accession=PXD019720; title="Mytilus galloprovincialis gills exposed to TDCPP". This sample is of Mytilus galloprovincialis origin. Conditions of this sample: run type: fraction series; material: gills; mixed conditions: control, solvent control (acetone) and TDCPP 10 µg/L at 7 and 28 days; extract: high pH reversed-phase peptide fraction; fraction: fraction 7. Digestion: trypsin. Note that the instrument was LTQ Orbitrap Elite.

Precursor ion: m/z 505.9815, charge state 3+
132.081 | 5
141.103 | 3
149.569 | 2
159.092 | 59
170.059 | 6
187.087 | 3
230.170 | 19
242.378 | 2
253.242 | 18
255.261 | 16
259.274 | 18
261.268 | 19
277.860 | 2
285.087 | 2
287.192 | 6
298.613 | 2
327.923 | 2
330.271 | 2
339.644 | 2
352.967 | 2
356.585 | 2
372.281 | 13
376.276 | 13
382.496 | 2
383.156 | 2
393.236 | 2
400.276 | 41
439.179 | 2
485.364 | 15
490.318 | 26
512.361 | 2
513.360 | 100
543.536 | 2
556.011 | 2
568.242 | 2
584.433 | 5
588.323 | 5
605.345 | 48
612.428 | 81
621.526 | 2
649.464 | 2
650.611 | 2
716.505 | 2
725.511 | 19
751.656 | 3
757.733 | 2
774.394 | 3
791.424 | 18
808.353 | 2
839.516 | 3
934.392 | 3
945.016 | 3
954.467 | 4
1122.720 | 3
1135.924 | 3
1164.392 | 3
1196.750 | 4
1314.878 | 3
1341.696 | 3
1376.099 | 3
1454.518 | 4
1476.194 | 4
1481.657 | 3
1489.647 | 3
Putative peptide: [TMT6plex]-GLIVLWDNK[TMT6plex] (confidence 99%)
Molecular formula: C66[13C]8H120N14[15N]2O17 | Calculated mass: 1514.9226 Da | Precursor mass error: +0.0 ppm | Matched intensity: 71% | Bonds covered: 8 of 8 | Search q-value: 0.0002 | From protein: Lethal(2) giant larvae protein (MGAL_10B029402, A0A8B6C278) | Position in protein: 98-106 | Measured neutral mass: 1514.923 Da
Assignments: W immonium 159.092, whole tag 230.170, b1 287.192, a2 372.281, y1 376.276, b2 400.276, a3 485.364, y2 490.318, b3 513.360, a4 584.433, y3-NH3 588.323, y3 605.345, b4 612.428, b5 725.511, y4-NH3 774.394, y4 791.424